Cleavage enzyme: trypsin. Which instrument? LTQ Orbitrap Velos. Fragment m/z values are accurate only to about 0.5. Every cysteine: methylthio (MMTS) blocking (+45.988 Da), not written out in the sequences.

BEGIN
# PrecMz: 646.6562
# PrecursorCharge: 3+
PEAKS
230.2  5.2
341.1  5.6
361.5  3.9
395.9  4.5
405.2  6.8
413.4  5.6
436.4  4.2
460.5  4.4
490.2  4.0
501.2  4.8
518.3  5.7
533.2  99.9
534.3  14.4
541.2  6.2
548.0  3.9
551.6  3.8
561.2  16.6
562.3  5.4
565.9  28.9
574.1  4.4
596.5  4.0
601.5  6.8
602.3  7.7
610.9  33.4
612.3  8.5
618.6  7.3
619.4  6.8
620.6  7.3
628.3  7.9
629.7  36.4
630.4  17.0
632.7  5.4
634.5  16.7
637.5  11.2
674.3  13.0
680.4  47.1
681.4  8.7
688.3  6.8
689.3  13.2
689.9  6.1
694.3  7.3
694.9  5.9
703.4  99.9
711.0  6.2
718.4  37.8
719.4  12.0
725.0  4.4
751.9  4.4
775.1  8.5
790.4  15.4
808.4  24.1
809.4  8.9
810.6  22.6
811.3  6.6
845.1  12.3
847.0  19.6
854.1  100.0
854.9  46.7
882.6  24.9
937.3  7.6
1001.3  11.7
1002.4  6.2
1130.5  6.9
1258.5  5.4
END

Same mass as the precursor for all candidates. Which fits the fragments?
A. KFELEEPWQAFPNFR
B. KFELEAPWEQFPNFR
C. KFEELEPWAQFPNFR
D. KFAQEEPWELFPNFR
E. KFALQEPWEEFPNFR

(B)

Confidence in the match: almost certain
Annotation: 533.2 y4, 680.4 y5, 808.4 y6, 937.3 y7, 610.9 y9^2, 711.0 y11^2, 405.2 b3, 518.3 b4, 718.4 b6, 1130.5 b9, 565.9 b9^2, 1258.5 b10, 629.7 b10^2, 703.4 b11^2, 751.9 b12^2, 882.6 b14^2, 790.4 y6-H2O, 637.5 y10-H2O^2, 534.3 y4 13C, 681.4 y5 13C, 719.4 b6 13C, 809.4 y6 13C